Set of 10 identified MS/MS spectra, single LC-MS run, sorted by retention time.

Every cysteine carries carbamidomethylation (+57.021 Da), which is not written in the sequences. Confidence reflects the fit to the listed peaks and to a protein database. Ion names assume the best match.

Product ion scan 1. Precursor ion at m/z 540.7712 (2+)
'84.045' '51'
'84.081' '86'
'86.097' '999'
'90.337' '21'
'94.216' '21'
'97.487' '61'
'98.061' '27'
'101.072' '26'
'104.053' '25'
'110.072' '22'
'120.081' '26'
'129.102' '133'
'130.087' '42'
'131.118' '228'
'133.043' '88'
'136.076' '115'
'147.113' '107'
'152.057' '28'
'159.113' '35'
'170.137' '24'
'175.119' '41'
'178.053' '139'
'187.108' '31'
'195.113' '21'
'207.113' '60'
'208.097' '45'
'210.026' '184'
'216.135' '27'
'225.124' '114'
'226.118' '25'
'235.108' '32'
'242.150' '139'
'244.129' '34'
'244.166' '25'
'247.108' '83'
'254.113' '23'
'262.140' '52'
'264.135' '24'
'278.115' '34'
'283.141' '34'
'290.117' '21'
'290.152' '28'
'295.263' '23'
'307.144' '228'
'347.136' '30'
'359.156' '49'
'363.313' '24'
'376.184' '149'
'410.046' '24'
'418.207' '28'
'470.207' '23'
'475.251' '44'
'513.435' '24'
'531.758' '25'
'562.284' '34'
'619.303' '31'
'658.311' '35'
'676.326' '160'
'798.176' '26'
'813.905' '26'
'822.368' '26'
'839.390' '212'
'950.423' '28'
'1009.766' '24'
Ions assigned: imm(Q-NH3) (84.045) | imm(K-NH3) (84.081) | imm(L/I) (86.097) | imm(Q) (101.072) | y1-H2O (129.102) | y1-NH3 (130.087) | imm(Y) (136.076) | y1 (147.113) | int. SV-CO (159.113) | int. SV (187.108) | b2-NH3 (225.124) | b2 (242.150) | y2-H2O (244.129) | y2 (262.140) | int. YGG (278.115) | y3-NH3 (359.156) | y3 (376.184) | y4 (475.251) | y5 (562.284) | y6 (619.303) | y7-H2O (658.311) | y7 (676.326) | y8-NH3 (822.368) | y8 (839.390) | y9-NH3 (950.423)
Candidate: IQYGGSVNDK
How sure: 0.99
Elemental formula: C46H73N13O17
Intensity explained: 59%
Bonds covered: 8 of 9
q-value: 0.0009
Measured neutral mass: 1079.528 Da
Residues whose order the peaks leave open: I1-Q2

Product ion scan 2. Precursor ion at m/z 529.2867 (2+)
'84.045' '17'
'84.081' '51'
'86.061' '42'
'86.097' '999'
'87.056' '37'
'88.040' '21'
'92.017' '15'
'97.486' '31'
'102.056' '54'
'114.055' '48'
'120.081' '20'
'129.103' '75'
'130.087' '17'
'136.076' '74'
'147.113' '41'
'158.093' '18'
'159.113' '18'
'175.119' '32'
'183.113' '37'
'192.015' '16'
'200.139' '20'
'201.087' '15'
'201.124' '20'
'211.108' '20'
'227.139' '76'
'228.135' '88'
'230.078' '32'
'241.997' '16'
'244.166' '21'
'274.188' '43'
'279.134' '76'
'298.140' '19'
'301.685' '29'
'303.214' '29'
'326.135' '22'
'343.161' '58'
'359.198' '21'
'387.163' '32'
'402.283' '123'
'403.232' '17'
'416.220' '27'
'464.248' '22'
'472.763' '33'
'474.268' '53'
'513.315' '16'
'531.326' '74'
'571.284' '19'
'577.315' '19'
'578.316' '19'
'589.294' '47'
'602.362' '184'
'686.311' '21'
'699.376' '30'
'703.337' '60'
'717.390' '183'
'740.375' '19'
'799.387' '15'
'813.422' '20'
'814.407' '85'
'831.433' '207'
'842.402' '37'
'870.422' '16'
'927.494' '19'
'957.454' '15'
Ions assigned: imm(E-H2O) (84.045) | imm(K-NH3) (84.081) | a1 (86.061) | imm(L/I) (86.097) | imm(N) (87.056) | imm(D) (88.040) | imm(E) (102.056) | b1 (114.055) | y1-H2O (129.103) | y1-NH3 (130.087) | y1 (147.113) | int. LN-CO (200.139) | int. AE (201.087) | b2 (227.139) | int. LN (228.135) | int. ND (230.078) | y5^2 (301.685) | y2 (303.214) | int. LND (343.161) | y6^2 (359.198) | y3 (402.283) | y7^2 (416.220) | y8-NH3^2 (464.248) | y8^2 (472.763) | y4-H2O (513.315) | y4 (531.326) | y5 (602.362) | y6-H2O (699.376) | y6 (717.390) | y7-H2O (813.422) | y7-NH3 (814.407) | y7 (831.433) | y8-NH3 (927.494)
Candidate: (ac)-ALNDAEVRK
How sure: 0.99
Elemental formula: C44H76N14O16
Intensity explained: 76%
Bonds covered: 8 of 8
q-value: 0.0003
Measured neutral mass: 1056.559 Da
Residues whose order the peaks leave open: none

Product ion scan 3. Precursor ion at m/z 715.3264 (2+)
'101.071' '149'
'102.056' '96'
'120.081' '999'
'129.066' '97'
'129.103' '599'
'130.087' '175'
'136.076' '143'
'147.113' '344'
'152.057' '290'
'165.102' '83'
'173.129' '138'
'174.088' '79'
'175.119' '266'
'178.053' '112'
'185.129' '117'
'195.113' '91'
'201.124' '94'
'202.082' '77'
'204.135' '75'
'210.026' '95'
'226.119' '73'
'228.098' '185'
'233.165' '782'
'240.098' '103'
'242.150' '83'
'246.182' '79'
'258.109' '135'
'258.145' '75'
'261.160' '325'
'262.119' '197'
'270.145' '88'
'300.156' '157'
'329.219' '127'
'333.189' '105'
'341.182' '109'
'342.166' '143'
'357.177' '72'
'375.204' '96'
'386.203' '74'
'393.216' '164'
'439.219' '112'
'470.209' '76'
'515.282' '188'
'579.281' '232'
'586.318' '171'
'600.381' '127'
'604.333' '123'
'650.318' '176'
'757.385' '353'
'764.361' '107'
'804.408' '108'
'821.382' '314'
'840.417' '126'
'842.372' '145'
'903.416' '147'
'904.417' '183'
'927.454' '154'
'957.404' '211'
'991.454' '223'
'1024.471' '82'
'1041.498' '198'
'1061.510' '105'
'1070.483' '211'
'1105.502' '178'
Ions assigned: imm(E) (102.056) | imm(F) (120.081) | y1-H2O (129.103) | y1-NH3 (130.087) | y1 (147.113) | a2 (233.165) | int. AGE-H2O (240.098) | y2 (246.182) | int. AGE (258.109) | b2 (261.160) | y3-CH4SO (329.219) | b3 (375.204) | y3 (393.216) | y5-CH4SO (515.282) | y5 (579.281) | y6-CH4SO (586.318) | y6 (650.318) | y8-CH4SO (757.385) | y7 (764.361) | y8 (821.382) | y9-CH4SO (904.417) | y10-CH4SO (991.454) | y11-CH4SO (1105.502)
Candidate: LFNSM(ox)GNAGEM(ox)VK
How sure: 0.99
Elemental formula: C59H96N16O21S2
Intensity explained: 54%
Bonds covered: 9 of 12
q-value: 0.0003
Measured neutral mass: 1428.638 Da
Residues whose order the peaks leave open: L1-F2, S4-M5, G9-E10

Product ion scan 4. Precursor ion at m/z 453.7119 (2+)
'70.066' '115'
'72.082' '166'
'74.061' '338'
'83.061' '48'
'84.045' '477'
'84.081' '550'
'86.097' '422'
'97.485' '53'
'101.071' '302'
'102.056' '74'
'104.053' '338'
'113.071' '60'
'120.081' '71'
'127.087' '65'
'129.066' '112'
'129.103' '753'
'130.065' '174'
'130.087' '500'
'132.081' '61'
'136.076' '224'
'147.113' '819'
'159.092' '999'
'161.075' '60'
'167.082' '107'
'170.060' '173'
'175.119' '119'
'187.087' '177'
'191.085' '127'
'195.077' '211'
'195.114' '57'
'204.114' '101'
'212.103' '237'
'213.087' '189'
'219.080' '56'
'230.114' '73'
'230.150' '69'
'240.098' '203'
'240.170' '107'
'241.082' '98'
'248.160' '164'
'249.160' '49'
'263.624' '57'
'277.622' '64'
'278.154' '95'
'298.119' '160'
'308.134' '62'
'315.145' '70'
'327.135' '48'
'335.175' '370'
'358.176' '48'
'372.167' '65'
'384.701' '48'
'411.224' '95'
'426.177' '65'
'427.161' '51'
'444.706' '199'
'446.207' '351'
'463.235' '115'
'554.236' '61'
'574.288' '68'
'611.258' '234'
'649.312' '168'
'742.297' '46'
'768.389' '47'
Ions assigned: imm(E-H2O) (84.045) | imm(K-NH3) (84.081) | a1 (101.071) | imm(E) (102.056) | imm(M) (104.053) | y1-H2O (129.103) | y1-NH3 (130.087) | y1 (147.113) | imm(W) (159.092) | a2 (230.114) | b2-H2O (240.098) | b2-NH3 (241.082) | y2 (278.154) | int. WQ (315.145) | y3 (335.175) | int. WQG (372.167) | b3-H2O (426.177) | b3-NH3 (427.161) | parent-H2O^2 (444.706) | y4-NH3 (446.207) | y4 (463.235) | b4-H2O (554.236) | b5-H2O (611.258) | y5 (649.312) | b6-H2O (742.297)
Candidate: QEWQGMK
How sure: 0.99
Elemental formula: C39H59N11O12S
Intensity explained: 61%
Bonds covered: 5 of 6
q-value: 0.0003
Measured neutral mass: 905.409 Da
Residues whose order the peaks leave open: Q1-E2

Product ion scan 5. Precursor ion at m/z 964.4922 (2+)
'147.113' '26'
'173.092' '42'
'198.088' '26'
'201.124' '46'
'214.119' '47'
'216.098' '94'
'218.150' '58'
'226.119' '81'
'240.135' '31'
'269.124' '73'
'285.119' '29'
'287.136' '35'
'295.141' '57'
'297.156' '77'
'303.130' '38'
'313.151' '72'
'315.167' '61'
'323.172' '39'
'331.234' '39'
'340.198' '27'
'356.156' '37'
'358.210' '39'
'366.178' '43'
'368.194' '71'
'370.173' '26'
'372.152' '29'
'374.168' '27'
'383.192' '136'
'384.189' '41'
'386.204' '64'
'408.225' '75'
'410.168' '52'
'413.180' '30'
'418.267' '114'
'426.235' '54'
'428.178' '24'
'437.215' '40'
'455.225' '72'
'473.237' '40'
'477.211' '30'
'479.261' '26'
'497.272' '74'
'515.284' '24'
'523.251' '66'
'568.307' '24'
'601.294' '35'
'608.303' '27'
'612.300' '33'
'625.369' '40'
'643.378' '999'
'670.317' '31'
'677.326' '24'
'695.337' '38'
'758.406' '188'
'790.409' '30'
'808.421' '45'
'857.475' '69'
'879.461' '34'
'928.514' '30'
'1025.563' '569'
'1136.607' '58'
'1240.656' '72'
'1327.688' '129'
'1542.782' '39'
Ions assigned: y1 (147.113) | int. AT (173.092) | int. QS-H2O (198.088) | y2-NH3 (201.124) | b3 (214.119) | int. QS (216.098) | y2 (218.150) | int. QP (226.119) | int. QSS-H2O (285.119) | int. SQP-H2O (295.141) | int. QPA (297.156) | int. QSS (303.130) | int. SQP (313.151) | int. GVSA (315.167) | y3 (331.234) | int. PAVD (383.192) | int. SQPA (384.189) | y4 (418.267) | int. PQSI (426.235) | int. DPQS (428.178) | b6-H2O (455.225) | b6 (473.237) | int. PQSIA (497.272) | y11-H2O^2 (568.307) | b7 (601.294) | int. PAVDPQ (608.303) | y6-H2O (625.369) | y6 (643.378) | b8-H2O (670.317) | y7 (758.406) | y8 (857.475) | y9 (928.514) | y10 (1025.563) | y11-NH3 (1136.607) | y12 (1240.656) | y13 (1327.688)
Candidate: GGVSATQSSQPAVDPQSIAK
How sure: 0.98
Elemental formula: C80H134N24O31
Intensity explained: 76%
Bonds covered: 13 of 19
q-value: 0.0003
Measured neutral mass: 1926.970 Da
Residues whose order the peaks leave open: G1-V3, S4-T6, S9-Q10, P15-Q16

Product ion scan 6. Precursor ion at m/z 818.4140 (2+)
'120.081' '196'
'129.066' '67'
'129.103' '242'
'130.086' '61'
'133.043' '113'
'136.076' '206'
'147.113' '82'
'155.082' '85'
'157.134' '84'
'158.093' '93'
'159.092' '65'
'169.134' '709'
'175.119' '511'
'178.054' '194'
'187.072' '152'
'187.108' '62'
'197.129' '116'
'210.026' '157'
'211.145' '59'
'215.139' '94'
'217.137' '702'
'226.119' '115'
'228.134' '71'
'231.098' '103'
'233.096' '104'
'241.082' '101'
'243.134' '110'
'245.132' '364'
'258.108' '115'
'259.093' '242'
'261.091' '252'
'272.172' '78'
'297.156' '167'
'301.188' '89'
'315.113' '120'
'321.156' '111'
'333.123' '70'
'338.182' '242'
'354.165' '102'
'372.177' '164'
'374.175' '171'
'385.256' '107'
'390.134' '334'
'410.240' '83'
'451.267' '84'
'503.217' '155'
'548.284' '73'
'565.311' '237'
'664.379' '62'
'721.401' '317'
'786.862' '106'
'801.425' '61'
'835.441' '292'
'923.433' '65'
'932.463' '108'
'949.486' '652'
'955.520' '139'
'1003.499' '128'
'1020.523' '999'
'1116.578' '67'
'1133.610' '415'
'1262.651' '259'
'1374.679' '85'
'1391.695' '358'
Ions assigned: imm(Y) (136.076) | y1-NH3 (158.093) | y1 (175.119) | int. EL-CO (215.139) | a2 (217.137) | int. NI (228.134) | int. EE-CO (231.098) | int. ME-CO (233.096) | int. EE-H2O (241.082) | int. EL (243.134) | b2 (245.132) | int. EE (259.093) | int. ME (261.091) | y2-NH3 (321.156) | y2 (338.182) | int. EEL-H2O (354.165) | int. EEL (372.177) | b3 (374.175) | int. MEE (390.134) | y3 (451.267) | b4 (503.217) | y4-NH3 (548.284) | y4 (565.311) | y5 (664.379) | y6 (721.401) | y7 (835.441) | y8-NH3 (932.463) | y8 (949.486) | y9-NH3 (1003.499) | y9 (1020.523) | y10-NH3 (1116.578) | y10 (1133.610) | y11 (1262.651) | y12-NH3 (1374.679) | y12 (1391.695)
Candidate: IMEELANNGVNIYR
How sure: 0.99
Elemental formula: C70H114N20O23S
Intensity explained: 69%
Bonds covered: 12 of 13
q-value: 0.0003
Measured neutral mass: 1634.813 Da
Residues whose order the peaks leave open: I1-M2

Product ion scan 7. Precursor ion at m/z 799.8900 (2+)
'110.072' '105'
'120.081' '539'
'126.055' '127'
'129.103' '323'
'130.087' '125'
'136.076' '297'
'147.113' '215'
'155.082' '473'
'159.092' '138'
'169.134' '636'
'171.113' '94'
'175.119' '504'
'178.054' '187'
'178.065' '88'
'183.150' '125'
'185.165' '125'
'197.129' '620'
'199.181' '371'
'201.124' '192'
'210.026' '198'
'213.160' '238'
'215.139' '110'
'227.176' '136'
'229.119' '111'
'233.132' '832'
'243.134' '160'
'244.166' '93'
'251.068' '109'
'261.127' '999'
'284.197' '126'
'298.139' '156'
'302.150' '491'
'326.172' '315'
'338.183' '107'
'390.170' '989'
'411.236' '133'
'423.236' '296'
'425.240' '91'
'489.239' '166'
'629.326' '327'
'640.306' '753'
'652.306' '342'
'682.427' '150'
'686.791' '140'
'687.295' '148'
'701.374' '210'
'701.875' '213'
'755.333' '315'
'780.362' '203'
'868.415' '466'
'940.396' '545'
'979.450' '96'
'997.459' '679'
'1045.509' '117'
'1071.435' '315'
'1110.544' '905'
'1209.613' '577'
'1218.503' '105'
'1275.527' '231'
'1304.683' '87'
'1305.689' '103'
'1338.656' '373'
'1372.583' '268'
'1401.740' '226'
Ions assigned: imm(Y) (136.076) | y1 (175.119) | int. VL-CO (185.165) | b2-CH4SO (197.129) | int. EV-CO (201.124) | int. VL (213.160) | int. LE-CO (215.139) | int. EV (229.119) | a2 (233.132) | int. LE (243.134) | b2 (261.127) | b3-CH4SO (326.172) | y2 (338.183) | b3 (390.170) | b4-CH4SO (425.240) | b4 (489.239) | y5 (640.306) | y6 (755.333) | y7 (868.415) | y8-H2O (979.450) | y8 (997.459) | y9 (1110.544) | y10 (1209.613) | y11 (1338.656)
Candidate: M(ox)LEVLELDTNSYR
How sure: 0.99
Elemental formula: C68H111N17O25S
Intensity explained: 53%
Bonds covered: 9 of 12
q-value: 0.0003
Measured neutral mass: 1597.765 Da
Residues whose order the peaks leave open: M1-L2, T9-S11
Further peaks fit a co-eluting peptide: IIPGFMCQGGDFTR, 2+, precursor 799.88. Ions: b2 (227.176) | y3 (423.236) | y6 (652.306) | y7 (780.362) | y8 (940.396) | y9 (1071.435) | y10 (1218.503) | y11 (1275.527) | y12 (1372.583)

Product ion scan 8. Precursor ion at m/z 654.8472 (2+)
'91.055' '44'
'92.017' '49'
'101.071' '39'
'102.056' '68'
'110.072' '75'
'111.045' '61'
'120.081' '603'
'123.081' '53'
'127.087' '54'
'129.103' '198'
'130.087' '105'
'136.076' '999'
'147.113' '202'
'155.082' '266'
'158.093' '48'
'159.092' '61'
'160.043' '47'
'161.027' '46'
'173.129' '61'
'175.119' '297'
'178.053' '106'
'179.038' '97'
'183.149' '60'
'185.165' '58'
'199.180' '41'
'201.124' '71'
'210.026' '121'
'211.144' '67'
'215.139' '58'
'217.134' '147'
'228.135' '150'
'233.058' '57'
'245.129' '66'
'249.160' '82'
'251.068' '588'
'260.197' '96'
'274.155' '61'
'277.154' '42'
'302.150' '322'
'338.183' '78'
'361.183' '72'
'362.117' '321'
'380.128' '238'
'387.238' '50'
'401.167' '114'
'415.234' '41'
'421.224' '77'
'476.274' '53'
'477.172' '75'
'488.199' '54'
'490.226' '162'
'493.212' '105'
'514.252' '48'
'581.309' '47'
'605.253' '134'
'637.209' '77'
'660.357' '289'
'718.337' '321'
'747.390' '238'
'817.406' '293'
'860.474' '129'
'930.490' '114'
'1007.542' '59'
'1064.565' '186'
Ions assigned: imm(E) (102.056) | imm(F) (120.081) | y1-H2O (129.103) | y1-NH3 (130.087) | y1 (147.113) | a2 (217.134) | b2 (245.129) | y2 (260.197) | a3 (274.155) | b3 (302.150) | int. PSSE (401.167) | int. PGFL (415.234) | y4 (476.274) | int. PSSEI (514.252) | y11^2 (581.309) | y6 (660.357) | y7 (747.390) | y8 (860.474) | y9 (1007.542) | y10 (1064.565)
Candidate: FPGFLSPSSEIK
How sure: 0.99
Elemental formula: C62H93N13O18
Intensity explained: 34%
Bonds covered: 9 of 11
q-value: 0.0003
Measured neutral mass: 1307.680 Da
Residues whose order the peaks leave open: P7-S8, S9-E10

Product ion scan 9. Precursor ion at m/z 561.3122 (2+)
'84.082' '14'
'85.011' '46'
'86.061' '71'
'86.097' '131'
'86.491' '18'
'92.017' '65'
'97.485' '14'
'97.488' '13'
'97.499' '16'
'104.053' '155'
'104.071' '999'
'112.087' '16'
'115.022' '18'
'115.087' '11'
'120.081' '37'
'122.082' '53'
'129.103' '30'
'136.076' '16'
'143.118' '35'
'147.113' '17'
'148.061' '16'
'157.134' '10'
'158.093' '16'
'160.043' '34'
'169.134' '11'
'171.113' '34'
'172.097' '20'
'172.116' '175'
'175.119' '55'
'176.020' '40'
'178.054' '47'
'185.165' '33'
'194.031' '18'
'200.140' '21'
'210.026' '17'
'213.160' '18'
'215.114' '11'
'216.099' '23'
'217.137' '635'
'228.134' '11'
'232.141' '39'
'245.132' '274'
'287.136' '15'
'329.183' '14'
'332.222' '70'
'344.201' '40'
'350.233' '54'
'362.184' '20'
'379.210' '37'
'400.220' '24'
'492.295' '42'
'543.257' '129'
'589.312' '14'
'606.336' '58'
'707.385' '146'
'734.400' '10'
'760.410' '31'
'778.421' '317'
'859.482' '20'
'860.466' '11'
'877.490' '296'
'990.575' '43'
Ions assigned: imm(L/I) (86.097) | imm(M) (104.053) | imm(R-NH3) (112.087) | imm(F) (120.081) | int. VA-CO (143.118) | y1-NH3 (158.093) | int. VA (171.113) | y1 (175.119) | int. LV-CO (185.165) | int. NL-CO (200.140) | int. LV (213.160) | y2-NH3 (215.114) | int. TN (216.099) | a2 (217.137) | int. NL (228.134) | y2 (232.141) | b2 (245.132) | int. ATN (287.136) | int. TNL (329.183) | b3 (344.201) | y3-NH3 (362.184) | y3 (379.210) | int. ATNL (400.220) | y4 (492.295) | y5-NH3 (589.312) | y5 (606.336) | y6 (707.385) | y7-H2O (760.410) | y7 (778.421) | y8-H2O (859.482) | y8-NH3 (860.466) | y8 (877.490) | y9 (990.575)
Candidate: MLVATNLFGR
How sure: 0.99
Elemental formula: C50H84N14O13S
Intensity explained: 57%
Bonds covered: 9 of 9
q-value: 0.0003
Measured neutral mass: 1120.610 Da
Residues whose order the peaks leave open: none

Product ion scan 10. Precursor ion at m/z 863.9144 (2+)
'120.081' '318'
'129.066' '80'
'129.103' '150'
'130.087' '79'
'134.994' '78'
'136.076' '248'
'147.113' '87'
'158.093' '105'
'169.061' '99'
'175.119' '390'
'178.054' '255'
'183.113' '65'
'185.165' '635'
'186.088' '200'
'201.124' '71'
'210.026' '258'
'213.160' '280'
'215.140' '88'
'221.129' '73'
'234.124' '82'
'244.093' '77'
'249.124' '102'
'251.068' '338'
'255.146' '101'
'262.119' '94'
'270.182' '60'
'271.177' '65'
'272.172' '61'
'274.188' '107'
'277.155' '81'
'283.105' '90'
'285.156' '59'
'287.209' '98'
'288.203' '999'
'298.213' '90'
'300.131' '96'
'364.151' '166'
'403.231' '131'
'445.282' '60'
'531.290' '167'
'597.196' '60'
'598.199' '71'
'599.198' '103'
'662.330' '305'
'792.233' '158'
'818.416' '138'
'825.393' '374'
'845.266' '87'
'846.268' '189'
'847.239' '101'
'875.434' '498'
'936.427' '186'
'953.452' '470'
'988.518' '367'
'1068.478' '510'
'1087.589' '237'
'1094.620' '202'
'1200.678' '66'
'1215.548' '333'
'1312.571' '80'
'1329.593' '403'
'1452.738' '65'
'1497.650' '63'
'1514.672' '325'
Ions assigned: imm(F) (120.081) | imm(Y) (136.076) | y1-NH3 (158.093) | y1 (175.119) | a2 (185.165) | int. GQ (186.088) | b2 (213.160) | int. NF-CO (234.124) | int. DQ (244.093) | int. NF (262.119) | b3 (270.182) | y2-NH3 (271.177) | int. VGQ (285.156) | y2 (288.203) | int. GQN (300.131) | y3 (403.231) | y4 (531.290) | y5 (662.330) | y6 (825.393) | y7-NH3 (936.427) | y7 (953.452) | y8 (1068.478) | y9 (1215.548) | y10-NH3 (1312.571) | y10 (1329.593) | y12-NH3 (1497.650) | y12 (1514.672)
Candidate: LVGQNFDQYMQDLR
How sure: 0.99
Elemental formula: C75H115N21O24S
Intensity explained: 58%
Bonds covered: 12 of 13
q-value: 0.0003
Measured neutral mass: 1725.814 Da
Residues whose order the peaks leave open: L1-V2

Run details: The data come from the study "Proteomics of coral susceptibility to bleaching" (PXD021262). The sample: organism: Montipora capitata; material: coral tissue and skeletal matrix. The peptides result from digestion with trypsin. Instrument: Q Exactive, HCD.